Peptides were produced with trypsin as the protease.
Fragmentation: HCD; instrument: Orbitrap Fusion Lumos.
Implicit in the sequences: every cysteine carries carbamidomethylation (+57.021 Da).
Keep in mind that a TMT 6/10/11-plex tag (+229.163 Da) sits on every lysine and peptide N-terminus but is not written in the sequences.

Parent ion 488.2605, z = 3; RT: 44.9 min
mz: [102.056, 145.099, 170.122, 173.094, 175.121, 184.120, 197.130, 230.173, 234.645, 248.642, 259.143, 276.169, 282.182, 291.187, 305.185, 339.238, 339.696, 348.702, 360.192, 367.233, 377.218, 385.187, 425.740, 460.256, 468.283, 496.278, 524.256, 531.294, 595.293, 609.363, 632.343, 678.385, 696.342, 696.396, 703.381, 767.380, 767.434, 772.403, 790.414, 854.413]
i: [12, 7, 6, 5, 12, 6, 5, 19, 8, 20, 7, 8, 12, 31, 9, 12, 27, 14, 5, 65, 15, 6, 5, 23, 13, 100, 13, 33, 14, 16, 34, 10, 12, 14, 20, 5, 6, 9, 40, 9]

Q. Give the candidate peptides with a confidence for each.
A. HEISATAM[Oxidation]TTR - secure, 99%

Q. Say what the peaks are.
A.
- imm(E), 102.06
- int. AT-CO, 145.10
- int. AT, 173.09
- y(1), 175.12
- b(1)²⁺, 184.12
- intact tag, 230.17
- b(2)²⁺, 248.64
- y(2)-NH3, 259.14
- y(2), 276.17
- b(3)²⁺, 305.19
- a(1), 339.24
- b(4)-H2O²⁺, 339.70
- b(4)²⁺, 348.70
- y(3)-NH3, 360.19
- b(1), 367.23
- y(3), 377.22
- b(6)-H2O²⁺, 425.74
- y(4)-CH4SO, 460.26
- a(2), 468.28
- b(2), 496.28
- y(4), 524.26
- y(5)-CH4SO, 531.29
- y(5), 595.29
- b(3), 609.36
- y(6)-CH4SO, 632.34
- b(4)-H2O, 678.39
- y(6), 696.34
- b(4), 696.40
- y(7)-CH4SO, 703.38
- y(7), 767.38
- b(5), 767.43
- y(8)-CH4SO, 790.41
- y(8), 854.41